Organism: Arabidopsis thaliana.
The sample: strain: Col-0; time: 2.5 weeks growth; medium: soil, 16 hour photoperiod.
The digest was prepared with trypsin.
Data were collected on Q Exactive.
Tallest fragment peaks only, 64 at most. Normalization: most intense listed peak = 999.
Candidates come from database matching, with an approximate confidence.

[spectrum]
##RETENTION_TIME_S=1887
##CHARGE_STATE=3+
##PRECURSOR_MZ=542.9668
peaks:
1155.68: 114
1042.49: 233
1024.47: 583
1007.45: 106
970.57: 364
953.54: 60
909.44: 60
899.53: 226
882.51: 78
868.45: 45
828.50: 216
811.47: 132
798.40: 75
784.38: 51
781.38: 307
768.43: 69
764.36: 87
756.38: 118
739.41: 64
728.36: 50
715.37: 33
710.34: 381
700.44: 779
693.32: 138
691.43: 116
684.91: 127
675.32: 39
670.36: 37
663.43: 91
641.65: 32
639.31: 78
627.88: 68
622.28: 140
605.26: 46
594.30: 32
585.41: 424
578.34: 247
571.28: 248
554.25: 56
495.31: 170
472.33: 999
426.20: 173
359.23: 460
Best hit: EENVK[Carbamidomethyl]AAQDILLAR (prob. 90%)
PTMs: carbamidomethylation on K5
Chemical formula: C69H119N21O24
Calculated monoisotopic mass: 1625.8737 Da
Matched intensity: 70%
From protein: Fructose-bisphosphate aldolase 1, chloroplastic (FBA1, Q9SJU4)
Precursor neutral mass: 1625.879 Da
Order taken from the database: L11-R14
Fragment ions:
y4	472.33
y5	585.41
y6	700.44
y7	828.50
y8	899.53
y9	970.57
y10	1155.68
y10^2	578.34
y11^2	627.88
y12^2	684.91
b6	728.36
b9	1042.49
y7-NH3	811.47
y8-NH3	882.51
y9-NH3	953.54
b5-H2O	639.31
b6-H2O	710.34
b7-H2O	781.38
b8-H2O	909.44
b9-H2O	1024.47